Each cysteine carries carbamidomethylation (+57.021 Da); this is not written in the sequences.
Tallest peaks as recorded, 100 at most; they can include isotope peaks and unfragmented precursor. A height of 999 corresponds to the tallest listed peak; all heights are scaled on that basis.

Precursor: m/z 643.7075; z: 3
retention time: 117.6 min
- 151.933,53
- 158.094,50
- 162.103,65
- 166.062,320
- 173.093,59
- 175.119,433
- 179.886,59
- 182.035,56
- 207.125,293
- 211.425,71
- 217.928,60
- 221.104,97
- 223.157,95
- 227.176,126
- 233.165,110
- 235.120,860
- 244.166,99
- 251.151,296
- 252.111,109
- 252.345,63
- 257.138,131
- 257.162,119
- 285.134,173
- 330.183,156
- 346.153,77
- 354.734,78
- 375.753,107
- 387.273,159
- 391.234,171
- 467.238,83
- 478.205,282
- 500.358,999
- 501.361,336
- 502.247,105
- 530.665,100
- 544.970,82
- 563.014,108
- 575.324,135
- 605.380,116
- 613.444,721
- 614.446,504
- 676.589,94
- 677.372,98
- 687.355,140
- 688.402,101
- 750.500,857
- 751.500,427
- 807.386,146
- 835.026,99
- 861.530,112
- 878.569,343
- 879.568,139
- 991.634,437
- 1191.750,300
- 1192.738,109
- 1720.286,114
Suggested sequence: (carb)-AEPHFLSILQHLLLVR
Confidence in the match: secure
Modified residues: carbamylation on the N-terminus | Theoretical neutral mass: 1928.0996 Da | Protein: Protein diaphanous homolog 1 (DIAPH1, O60610) | Residues: 406-421 | Species: Homo sapiens | Observed mass: 1928.101 Da | Residues whose order the peaks leave open: A1-H4, F5-L6, S7-I8, L14-V15
What each peak is: y1 = 175.119, y3 = 387.273, y4 = 500.358, y5 = 613.444, y6 = 750.500, y6^2 = 375.753, y7 = 878.569, y8 = 991.634, y10 = 1191.750, b4 = 478.205, y1-17 = 158.094, y2-17 = 257.162, y7-17 = 861.530, b7-18 = 807.386, internal-PH-28 = 207.125, internal-HL-28 = 223.157, internal-IL = 227.176, internal-PH = 235.120, internal-HL = 251.151, internal-HF-28 = 257.138, internal-HF = 285.134, y4 iso1 = 501.361, y5 iso1 = 614.446, y6 iso1 = 751.500, y7 iso1 = 879.568

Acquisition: The sample was prepared from Homo sapiens. The study proposes a Null-Test strategy based on random matching to check whether peptide identification algorithms in shotgun proteomics tend to make mistakes or over-fit, validating target-decoy FDR estimation. A single human shotgun proteomics run is provided as test data. Shotgun proteomics of human sample analysed on a Q Exactive. Recorded for this sample: method: shotgun proteomics, Q Exactive. Cleavage enzyme: trypsin. For these spectra the fragmentation method was HCD.